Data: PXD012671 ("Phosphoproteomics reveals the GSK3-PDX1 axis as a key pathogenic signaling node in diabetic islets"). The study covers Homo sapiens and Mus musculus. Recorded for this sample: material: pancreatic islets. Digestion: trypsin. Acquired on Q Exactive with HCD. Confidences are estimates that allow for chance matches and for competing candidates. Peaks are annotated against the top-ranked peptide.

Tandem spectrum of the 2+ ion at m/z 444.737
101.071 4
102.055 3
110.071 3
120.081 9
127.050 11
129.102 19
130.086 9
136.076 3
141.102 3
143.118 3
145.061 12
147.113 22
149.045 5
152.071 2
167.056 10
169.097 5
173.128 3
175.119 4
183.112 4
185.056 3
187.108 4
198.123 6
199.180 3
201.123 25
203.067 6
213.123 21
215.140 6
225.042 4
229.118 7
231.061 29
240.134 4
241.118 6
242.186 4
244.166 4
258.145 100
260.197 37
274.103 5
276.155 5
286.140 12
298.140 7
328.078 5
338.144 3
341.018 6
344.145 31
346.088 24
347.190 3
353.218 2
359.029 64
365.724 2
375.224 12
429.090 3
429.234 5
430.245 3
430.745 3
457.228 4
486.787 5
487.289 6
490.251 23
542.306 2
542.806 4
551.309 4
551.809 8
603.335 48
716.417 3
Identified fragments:
- y1 +K, 147.11
- y2 +E, 276.16
- y3 +V, 375.22
- y4 +D, 490.25
- y5 +I, 603.34
- b3 +AVD, 286.14
- y1-H2O, 129.10
- y1-NH3, 130.09
- a2, 143.12
- a3, 258.15
- internal-DID, 344.15
- internal-IDVE, 457.23
- immonium E, 102.06
Suggested sequence: AVDIDVEK, probability 95%
Mods: none | Molecular formula: C38H65N9O15 | Calculated mass: 887.4600 Da | Bonds covered: 5 of 7 | Protein match: Phosphatidylinositol 4-phosphate 3-kinase C2 domain-containing subunit alpha (Pik3c2a, Q61194) | Protein positions: 87-94 | Stretches of unproven order: A1-D3